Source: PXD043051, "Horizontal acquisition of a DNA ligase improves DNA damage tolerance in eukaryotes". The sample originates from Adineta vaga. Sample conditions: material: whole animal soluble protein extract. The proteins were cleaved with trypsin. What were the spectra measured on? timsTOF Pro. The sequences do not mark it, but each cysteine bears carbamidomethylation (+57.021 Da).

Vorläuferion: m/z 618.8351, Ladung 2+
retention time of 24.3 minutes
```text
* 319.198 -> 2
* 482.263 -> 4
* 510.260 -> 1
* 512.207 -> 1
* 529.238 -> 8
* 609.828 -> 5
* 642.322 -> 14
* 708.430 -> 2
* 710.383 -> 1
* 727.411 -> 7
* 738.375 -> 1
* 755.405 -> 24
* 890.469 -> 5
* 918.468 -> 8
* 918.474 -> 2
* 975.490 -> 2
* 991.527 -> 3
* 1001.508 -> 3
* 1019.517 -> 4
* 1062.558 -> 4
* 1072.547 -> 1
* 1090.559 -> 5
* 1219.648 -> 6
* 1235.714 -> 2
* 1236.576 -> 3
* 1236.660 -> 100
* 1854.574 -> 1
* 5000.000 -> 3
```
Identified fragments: 319.198 (y3 +TAK) | 482.263 (y4 +Y) | 708.430 (y6 +LI) | 529.238 (b5) | 642.322 (b6 +L) | 755.405 (b7 +I) | 918.468 (b8 +Y) | 1019.517 (b9 +T) | 510.260 (b9^2+) | 1090.559 (b10 +A) | 1062.558 (y10-H2O) | 512.207 (b5-NH3) | 738.375 (b7-NH3) | 1001.508 (b9-H2O) | 1072.547 (b10-H2O) | 727.411 (a7) | 890.469 (a8) | 991.527 (a9) | 609.828 (prec-H2O^2+) | 1236.660 (prec)
Peptide matches:
1. REGADLIYTAK (secure, 99%)
Mods: none | Formula: C54H89N15O18 | Calculated monoisotopic mass: 1235.6510 Da | Error: +3.8 ppm | Matched intensity: 91% | Cleavages seen: 6 of 10 | Order not fixed by the main ion series: R1-D5